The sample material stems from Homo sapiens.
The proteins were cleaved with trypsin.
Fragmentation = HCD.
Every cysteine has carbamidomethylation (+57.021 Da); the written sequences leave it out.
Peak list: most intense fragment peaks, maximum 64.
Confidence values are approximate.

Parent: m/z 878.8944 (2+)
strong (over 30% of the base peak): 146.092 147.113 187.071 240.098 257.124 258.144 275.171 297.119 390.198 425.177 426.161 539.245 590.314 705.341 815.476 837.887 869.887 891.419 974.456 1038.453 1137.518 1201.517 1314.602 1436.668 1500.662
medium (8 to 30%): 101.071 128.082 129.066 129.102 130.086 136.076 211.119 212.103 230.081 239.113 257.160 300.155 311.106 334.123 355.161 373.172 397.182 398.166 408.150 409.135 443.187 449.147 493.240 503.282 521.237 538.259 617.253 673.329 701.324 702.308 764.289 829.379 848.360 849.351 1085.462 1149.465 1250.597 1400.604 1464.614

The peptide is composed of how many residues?
Residue count: 14.

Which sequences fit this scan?
QQGELYM[Oxidation]WDSIDQK, very strong, 99%

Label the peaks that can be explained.
a1 101.071 | y1-H2O 129.102 | y1-NH3 130.086 | immonium Y 136.076 | y1 147.113 | int(GE) 187.071 | b2-H2O 239.113 | b2-NH3 240.098 | b2 257.124 | y2-H2O 257.160 | y2-NH3 258.144 | y2 275.171 | b3-NH3 297.119 | int(GEL) 300.155 | int(YM[Oxidation]) 311.106 | int(M[Oxidation]W) 334.123 | y3-NH3 373.172 | y3 390.198 | b4-H2O 425.177 | b4-NH3 426.161 | b4 443.187 | int(M[Oxidation]WD) 449.147 | y4 503.282 | b5-H2O 538.259 | b5-NH3 539.245 | y5 590.314 | b6-H2O 701.324 | b6-NH3 702.308 | y6 705.341 | b7-H2O 848.360 | b7-NH3 849.351 | p-H2O 2+ 869.887 | y7 891.419 | y8-CH4SO 974.456 | y8 1038.453 | y9-CH4SO 1137.518 | b9-H2O 1149.465 | y9 1201.517 | y10-CH4SO 1250.597 | y10 1314.602 | y12-CH4SO 1436.668 | b12-H2O 1464.614 | y12 1500.662

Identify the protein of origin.
1-phosphatidylinositol 4,5-bisphosphate phosphodiesterase gamma-2 (PLCG2, P16885), residues 477 to 490.

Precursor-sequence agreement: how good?
We calculate m/z 878.8960, so the error is -1.8 ppm.

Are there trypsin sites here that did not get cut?
No.

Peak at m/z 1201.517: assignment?
The ion y9 gives the peak at m/z 1201.517; it corresponds to the last 9 residues (YMWDSIDQK), charge 1+.